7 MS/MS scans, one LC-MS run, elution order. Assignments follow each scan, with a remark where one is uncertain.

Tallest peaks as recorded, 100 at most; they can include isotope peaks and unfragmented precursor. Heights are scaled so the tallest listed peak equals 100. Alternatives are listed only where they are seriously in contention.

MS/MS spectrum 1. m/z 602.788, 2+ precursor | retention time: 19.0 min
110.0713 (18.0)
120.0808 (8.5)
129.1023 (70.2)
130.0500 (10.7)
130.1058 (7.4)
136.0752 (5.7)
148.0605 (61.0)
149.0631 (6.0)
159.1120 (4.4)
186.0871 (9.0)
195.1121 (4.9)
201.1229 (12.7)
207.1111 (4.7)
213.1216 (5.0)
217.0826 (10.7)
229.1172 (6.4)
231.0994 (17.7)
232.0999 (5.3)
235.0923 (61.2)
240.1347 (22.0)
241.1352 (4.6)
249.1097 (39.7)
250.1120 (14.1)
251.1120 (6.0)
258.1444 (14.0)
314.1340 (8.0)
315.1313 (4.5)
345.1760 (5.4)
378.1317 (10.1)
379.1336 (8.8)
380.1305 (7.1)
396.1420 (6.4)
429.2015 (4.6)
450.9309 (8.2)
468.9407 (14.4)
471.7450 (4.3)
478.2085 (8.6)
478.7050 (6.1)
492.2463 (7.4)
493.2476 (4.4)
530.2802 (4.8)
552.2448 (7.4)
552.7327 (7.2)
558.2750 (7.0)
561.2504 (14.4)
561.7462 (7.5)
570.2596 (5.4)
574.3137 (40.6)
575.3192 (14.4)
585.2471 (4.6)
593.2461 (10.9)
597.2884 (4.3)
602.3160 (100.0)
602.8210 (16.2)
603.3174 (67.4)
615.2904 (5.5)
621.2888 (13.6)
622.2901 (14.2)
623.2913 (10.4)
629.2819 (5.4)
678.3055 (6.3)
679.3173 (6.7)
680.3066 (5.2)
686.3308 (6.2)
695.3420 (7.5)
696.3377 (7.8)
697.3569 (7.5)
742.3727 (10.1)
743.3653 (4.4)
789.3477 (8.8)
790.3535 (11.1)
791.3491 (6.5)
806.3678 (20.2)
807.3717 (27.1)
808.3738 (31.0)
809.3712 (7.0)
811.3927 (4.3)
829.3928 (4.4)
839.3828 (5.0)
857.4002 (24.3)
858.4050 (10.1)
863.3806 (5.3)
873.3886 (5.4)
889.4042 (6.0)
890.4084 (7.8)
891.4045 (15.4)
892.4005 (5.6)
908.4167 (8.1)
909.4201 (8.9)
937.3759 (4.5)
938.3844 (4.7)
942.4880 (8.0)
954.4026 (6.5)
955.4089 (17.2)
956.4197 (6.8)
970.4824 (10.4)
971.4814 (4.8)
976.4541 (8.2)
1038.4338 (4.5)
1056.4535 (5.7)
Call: VEKEEAGGGISE
Assignment confidence: confident, 98%
Marked peaks: 130.05 = y1-H2O, 148.06 = y1, 149.06 = y1 iso1, 186.09 = int(AGG), 201.12 = a2, 217.08 = y2-H2O, 229.12 = b2, 235.09 = y2, 240.13 = int(GIS-H2O), 241.14 = int(GIS-H2O) iso1, 258.14 = int(GIS), 315.13 = int(EAGG), 429.20 = b9++, 597.29 = b5-H2O, 615.29 = b5, 686.33 = b6, 743.37 = b7, 839.38 = b9-H2O, 857.40 = b9, 858.41 = b9 iso1, 942.49 = a10, 970.48 = b10, 971.48 = b10 iso1, 976.45 = y10

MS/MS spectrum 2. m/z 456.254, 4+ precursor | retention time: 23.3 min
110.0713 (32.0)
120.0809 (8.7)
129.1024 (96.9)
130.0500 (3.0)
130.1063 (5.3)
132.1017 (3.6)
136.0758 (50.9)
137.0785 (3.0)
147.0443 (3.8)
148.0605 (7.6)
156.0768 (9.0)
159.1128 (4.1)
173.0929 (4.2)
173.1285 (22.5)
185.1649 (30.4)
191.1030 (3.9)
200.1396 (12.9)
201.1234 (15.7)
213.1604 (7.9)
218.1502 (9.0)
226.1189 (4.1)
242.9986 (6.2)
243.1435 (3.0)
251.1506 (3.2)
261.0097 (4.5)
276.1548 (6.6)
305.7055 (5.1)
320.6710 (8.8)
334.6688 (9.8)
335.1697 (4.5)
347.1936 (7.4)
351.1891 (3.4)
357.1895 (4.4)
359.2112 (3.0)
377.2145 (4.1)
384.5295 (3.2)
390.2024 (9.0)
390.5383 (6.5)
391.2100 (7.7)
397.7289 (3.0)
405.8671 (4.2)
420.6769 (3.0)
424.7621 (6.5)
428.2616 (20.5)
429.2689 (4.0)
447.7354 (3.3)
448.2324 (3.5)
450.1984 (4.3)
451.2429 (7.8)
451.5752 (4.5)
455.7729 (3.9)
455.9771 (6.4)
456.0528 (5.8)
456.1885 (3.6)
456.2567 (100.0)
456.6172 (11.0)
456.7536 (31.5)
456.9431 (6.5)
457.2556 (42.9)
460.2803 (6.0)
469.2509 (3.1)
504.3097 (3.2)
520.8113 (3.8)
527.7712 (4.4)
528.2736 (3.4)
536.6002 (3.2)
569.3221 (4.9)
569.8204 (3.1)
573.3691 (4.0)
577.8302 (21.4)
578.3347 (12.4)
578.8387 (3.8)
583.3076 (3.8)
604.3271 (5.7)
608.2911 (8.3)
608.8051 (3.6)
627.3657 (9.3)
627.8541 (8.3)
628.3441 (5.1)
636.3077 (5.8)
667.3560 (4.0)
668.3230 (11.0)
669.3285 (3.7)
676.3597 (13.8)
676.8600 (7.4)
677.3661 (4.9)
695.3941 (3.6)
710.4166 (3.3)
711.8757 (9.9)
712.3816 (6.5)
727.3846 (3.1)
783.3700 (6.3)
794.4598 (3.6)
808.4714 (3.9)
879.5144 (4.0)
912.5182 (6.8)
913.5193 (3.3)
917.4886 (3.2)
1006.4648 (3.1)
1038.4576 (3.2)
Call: AKSLAPSIHGHDYVKKA
Assignment confidence: leaning, 80%
Marked peaks: 110.07 = H immonium, 136.08 = Y immonium, 137.08 = Y immonium iso1, 200.14 = b2, 201.12 = y2-NH3, 218.15 = y2, 451.24 = y12+++, 451.58 = y12+++ iso1, 456.26 = p++++, 527.77 = y9++, 528.27 = y9++ iso1, 667.36 = y12-H2O++, 676.36 = y12++, 676.86 = y12++ iso1, 677.37 = y12++ iso2, 711.88 = y13++, 712.38 = y13++ iso1, 917.49 = y8

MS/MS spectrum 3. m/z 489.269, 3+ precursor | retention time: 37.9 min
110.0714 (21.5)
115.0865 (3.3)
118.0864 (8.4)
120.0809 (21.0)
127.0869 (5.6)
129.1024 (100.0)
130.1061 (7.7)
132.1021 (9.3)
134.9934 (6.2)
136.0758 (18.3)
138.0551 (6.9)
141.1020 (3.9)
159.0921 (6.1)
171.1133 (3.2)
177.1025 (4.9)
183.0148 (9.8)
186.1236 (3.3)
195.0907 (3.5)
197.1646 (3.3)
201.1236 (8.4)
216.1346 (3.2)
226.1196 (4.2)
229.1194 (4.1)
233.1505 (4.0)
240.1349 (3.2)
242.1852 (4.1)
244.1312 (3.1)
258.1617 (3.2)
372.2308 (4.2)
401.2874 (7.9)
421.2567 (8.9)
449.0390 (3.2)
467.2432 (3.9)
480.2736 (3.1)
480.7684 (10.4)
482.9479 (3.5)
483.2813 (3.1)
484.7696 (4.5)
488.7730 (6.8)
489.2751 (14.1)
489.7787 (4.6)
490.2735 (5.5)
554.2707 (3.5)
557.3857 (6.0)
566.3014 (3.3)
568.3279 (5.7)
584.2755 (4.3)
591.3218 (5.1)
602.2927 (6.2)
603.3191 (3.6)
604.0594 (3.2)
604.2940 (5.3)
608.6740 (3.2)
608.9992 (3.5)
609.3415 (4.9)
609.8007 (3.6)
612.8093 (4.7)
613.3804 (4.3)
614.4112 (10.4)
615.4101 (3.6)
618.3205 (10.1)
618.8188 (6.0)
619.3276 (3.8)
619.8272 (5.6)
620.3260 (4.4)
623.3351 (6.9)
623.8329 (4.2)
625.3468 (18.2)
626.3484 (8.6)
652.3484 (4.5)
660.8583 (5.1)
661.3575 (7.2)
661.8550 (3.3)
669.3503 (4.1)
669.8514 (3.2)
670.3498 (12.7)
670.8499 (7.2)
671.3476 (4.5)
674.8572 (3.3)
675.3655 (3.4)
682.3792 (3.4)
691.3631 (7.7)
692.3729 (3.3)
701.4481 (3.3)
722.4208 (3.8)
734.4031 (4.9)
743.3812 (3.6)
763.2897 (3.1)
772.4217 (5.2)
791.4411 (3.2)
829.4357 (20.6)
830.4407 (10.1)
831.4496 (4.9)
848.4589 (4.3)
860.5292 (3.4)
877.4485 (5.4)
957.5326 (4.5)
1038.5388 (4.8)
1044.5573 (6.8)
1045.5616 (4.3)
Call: KLWSNSHRPELV
Assignment confidence: fairly confident, 90%
Marked peaks: 110.07 = H immonium, 118.09 = y1, 159.09 = W immonium, 242.19 = b2, 467.24 = y8-H2O++, 604.29 = y10-NH3++, 609.80 = b10-NH3++, 612.81 = y10++, 618.32 = b10++, 618.82 = b10++ iso1, 669.35 = y11++, 669.85 = y11++ iso1, 674.86 = b11++, 1038.54 = y9
Likely also present: KKDLKTGHSKGFGFVRF, 4+, precursor 488.78. Ions: 421.26 = y3, 568.33 = y4, 625.35 = y5, 829.44 = y7, 957.53 = y8, 1044.56 = y9

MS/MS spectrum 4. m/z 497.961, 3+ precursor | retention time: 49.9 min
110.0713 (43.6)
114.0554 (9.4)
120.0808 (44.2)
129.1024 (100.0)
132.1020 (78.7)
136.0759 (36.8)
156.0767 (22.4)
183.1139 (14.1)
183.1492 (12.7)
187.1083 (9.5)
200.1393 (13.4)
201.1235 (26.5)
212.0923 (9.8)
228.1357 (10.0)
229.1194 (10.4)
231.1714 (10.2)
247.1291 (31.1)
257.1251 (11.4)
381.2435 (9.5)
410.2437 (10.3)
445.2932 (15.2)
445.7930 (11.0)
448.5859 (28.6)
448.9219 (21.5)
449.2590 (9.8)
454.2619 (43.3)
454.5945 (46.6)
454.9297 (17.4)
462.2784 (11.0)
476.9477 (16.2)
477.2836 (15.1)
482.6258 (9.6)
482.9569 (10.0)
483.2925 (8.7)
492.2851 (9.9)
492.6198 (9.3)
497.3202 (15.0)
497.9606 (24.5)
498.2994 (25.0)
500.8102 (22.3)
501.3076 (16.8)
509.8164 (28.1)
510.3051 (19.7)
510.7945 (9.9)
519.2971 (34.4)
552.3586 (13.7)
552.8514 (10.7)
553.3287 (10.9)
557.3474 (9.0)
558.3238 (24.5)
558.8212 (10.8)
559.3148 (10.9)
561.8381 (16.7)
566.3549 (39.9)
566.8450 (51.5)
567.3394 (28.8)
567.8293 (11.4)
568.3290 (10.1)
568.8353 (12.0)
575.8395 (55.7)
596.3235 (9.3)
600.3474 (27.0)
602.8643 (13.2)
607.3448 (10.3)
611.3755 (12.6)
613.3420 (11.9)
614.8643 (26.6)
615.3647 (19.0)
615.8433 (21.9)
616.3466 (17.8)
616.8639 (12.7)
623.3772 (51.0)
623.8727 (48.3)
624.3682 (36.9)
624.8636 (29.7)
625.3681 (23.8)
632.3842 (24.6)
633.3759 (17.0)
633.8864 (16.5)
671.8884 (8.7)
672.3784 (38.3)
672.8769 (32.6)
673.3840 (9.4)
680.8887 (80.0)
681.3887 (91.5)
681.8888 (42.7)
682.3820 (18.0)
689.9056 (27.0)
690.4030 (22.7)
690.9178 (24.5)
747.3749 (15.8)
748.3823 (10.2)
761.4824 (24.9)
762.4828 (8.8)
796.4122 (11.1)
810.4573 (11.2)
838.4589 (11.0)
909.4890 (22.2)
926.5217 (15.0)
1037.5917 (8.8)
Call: [+42.0106]-ALKRIHKELNDL
Assignment confidence: fairly confident, 95%
Marked peaks: 110.07 = H immonium, 114.06 = b1, 132.10 = y1, 229.12 = y2-H2O, 247.13 = y2, 381.24 = b6++, 445.29 = b7++, 445.79 = b7++ iso1, 492.29 = p-NH3+++, 492.62 = p-NH3+++ iso1, 497.96 = p+++, 498.30 = p+++ iso1, 500.81 = b8-H2O++, 501.31 = b8-H2O++ iso1, 509.82 = b8++, 557.35 = b9-H2O++, 566.35 = b9++, 614.86 = b10-NH3++, 615.36 = b10-NH3++ iso1, 623.38 = b10++, 633.38 = y10++, 671.89 = b11-H2O++, 672.38 = b11-NH3++, 672.88 = b11-NH3++ iso1, 673.38 = b11-NH3++ iso2, 680.89 = b11++, 681.39 = b11++ iso1, 681.89 = b11++ iso2, 689.91 = y11++, 690.40 = y11++ iso1, 761.48 = b6, 762.48 = b6 iso1

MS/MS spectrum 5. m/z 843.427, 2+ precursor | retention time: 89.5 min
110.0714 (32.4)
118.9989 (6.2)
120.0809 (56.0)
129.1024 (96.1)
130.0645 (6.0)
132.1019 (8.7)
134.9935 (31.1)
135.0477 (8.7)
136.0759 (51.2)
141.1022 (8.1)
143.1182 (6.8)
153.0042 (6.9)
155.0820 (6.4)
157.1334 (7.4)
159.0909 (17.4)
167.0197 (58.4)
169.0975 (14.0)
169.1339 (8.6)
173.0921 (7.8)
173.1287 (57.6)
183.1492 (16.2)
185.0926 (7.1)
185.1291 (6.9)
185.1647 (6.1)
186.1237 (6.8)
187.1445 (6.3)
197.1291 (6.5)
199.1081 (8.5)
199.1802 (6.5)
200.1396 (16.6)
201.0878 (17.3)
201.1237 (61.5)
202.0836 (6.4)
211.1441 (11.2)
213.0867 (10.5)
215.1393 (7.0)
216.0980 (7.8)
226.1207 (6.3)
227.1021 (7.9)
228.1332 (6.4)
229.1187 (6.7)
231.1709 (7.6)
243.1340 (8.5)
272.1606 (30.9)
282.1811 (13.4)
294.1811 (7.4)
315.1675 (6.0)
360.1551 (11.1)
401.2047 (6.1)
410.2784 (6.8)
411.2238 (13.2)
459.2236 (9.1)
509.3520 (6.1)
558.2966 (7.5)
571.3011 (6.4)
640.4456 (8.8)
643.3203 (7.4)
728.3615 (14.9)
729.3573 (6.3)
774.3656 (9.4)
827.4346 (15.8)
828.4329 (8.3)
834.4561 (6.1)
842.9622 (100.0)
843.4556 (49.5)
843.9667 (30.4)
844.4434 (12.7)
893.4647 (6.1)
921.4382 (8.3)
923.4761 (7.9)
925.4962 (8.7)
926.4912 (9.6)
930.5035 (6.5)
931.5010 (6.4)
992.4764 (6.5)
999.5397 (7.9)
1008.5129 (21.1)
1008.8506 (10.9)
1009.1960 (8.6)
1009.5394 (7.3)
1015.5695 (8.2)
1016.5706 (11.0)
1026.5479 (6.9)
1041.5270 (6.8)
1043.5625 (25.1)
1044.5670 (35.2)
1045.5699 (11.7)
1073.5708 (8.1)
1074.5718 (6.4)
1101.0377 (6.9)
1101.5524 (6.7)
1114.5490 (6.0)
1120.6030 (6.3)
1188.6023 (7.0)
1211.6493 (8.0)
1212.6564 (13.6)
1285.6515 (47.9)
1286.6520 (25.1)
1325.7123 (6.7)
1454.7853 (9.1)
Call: SLAEPDFVVTDFAKF
Assignment confidence: confident, 99%
Marked peaks: 120.08 = F immonium, 173.13 = a2, 201.12 = b2, 272.16 = b3, 294.18 = y2, 360.16 = int(PDF), 401.20 = b4, 411.22 = int(LAEP), 459.22 = int(PDFV), 558.30 = int(PDFVV), 643.32 = y11++, 728.36 = y6, 827.43 = y7, 828.43 = y7 iso1, 926.49 = y8, 1041.53 = b10-H2O, 1073.57 = y9, 1074.57 = y9 iso1, 1188.60 = y10, 1285.65 = y11, 1286.65 = y11 iso1

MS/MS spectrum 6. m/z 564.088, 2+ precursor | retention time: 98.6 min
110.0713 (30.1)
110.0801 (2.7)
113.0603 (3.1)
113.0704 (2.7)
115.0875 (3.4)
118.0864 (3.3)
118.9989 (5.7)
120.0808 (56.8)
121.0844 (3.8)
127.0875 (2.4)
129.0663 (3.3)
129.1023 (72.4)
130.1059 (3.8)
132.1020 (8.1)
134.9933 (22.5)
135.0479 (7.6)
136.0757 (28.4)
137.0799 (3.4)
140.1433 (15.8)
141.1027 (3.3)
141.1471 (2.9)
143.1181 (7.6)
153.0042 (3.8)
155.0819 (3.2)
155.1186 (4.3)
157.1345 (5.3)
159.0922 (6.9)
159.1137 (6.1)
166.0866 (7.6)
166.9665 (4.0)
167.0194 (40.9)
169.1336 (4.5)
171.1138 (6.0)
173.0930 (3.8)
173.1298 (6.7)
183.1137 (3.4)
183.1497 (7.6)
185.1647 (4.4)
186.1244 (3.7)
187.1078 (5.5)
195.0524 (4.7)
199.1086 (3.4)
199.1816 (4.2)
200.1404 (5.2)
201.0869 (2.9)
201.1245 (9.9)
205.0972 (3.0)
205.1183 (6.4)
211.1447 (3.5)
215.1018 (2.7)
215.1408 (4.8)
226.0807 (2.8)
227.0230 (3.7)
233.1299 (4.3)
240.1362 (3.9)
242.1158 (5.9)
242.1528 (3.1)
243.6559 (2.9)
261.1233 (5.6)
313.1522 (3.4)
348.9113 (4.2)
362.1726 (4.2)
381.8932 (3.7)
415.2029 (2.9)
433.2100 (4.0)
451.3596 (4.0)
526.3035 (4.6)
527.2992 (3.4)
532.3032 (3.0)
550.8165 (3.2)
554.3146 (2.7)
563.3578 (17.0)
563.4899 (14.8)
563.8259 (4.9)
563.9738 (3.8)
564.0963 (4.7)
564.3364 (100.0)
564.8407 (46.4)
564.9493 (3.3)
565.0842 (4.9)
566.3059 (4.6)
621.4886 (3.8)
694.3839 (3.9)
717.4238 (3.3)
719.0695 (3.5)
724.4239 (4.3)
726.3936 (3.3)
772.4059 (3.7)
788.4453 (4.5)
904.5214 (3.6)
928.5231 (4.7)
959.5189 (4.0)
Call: no peptide assigned

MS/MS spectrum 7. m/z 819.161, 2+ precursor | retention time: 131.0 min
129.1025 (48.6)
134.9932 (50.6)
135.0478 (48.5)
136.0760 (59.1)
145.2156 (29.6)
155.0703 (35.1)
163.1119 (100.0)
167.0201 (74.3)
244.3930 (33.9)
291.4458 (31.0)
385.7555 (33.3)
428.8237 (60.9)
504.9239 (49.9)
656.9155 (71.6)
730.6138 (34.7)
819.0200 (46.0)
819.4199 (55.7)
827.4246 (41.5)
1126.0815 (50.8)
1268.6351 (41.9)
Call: not identified

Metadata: The study's record names Escherichia coli and Homo sapiens. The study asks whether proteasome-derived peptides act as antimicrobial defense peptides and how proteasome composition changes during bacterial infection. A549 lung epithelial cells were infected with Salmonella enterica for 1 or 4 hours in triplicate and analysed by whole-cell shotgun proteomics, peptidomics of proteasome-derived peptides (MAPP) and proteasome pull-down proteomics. The sample: strain: A549; material: cells. Protease treatment was omitted before the peptides were measured. Instrument: Orbitrap Exploris 480; fragmentation: HCD.